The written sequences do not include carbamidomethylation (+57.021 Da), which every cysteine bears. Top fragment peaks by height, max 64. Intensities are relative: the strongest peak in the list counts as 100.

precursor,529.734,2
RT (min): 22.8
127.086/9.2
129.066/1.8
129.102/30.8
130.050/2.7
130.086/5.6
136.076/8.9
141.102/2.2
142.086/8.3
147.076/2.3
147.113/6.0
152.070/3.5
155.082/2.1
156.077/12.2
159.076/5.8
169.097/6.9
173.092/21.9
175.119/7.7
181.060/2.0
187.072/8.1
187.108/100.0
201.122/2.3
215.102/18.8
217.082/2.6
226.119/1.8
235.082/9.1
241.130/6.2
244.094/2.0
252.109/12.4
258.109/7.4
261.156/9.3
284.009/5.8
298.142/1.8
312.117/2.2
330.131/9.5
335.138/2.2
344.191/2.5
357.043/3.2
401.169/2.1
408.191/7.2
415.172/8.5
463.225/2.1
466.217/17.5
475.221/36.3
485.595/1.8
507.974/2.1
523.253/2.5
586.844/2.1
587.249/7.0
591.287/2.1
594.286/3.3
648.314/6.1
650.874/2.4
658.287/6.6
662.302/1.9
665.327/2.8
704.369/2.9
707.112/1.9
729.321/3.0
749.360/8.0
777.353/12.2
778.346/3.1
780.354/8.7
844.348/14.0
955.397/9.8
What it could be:
1. DVDAAYM[Dioxidation]NK 0.90
Molecular formula: C43H67N11O18S | Theoretical neutral mass: 1057.4386 Da | Explained intensity: 44% | Backbone bonds with an ion: 6 of 8 | Measured neutral mass: 1057.453 Da | Order taken from the database: D1-V2, Y6-M7
What each peak is: 147.113 is y1, 261.156 is y2, 587.249 is y4, 658.287 is y5, 729.321 is y6, 844.348 is y7, 215.102 is b2, 330.131 is b3, 401.169 is b4, 129.102 is y1-H2O, 130.086 is y1-NH3, 312.117 is b3-H2O, 187.108 is a2, 258.109 is internal DAA, 136.076 is imm. Y

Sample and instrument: The material is from Homo sapiens. Digest: trypsin. Fragmentation: HCD; instrument: Q Exactive.